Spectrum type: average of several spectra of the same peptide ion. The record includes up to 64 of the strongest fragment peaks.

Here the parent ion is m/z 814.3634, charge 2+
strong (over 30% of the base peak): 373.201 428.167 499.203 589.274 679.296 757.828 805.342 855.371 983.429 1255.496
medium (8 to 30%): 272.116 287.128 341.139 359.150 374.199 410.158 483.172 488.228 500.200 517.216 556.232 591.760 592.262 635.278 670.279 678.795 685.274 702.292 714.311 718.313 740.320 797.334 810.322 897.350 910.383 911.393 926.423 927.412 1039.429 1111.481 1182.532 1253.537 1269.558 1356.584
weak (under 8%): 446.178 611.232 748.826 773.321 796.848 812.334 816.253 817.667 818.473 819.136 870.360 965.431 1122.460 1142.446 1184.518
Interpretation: [Acetyl]-ASASSAQGAHETDPEK (confidence 0.99)
Theoretical neutral mass: 1626.7122 Da
Share of listed intensity explained: 84%
Order taken from the database: P14-K16
Matched peaks:
373.201,y3
983.429,y9
855.371,y7
499.203,b6-H2O
757.828,y15^2
589.274,y5
805.342,precursor-H2O^2
1255.496,b13
428.167,b5-H2O
679.296,y13^2 isotope
678.795,y13^2
272.116,b3
1182.532,y11
1269.558,y12
718.313,y6
714.311,y14^2
1111.481,y10
359.150,b4
1356.584,y13
341.139,b4-H2O
592.262,y11^2 isotope
488.228,y4
702.292,b8
635.278,y12^2
1039.429,b11
591.760,y11^2
517.216,b6
500.200,b6-H2O isotope
911.393,b10 isotope
483.172,int HETD
287.128,int SAQ
374.199,y3 isotope
910.383,b10
685.274,b8-NH3
670.279,y13-NH3^2
748.826,y15-H2O^2
965.431,y9-H2O
446.178,b5
1122.460,b12-H2O
773.321,b9

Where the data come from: The biological material was derived from Zea mays. Fragmentation = CID.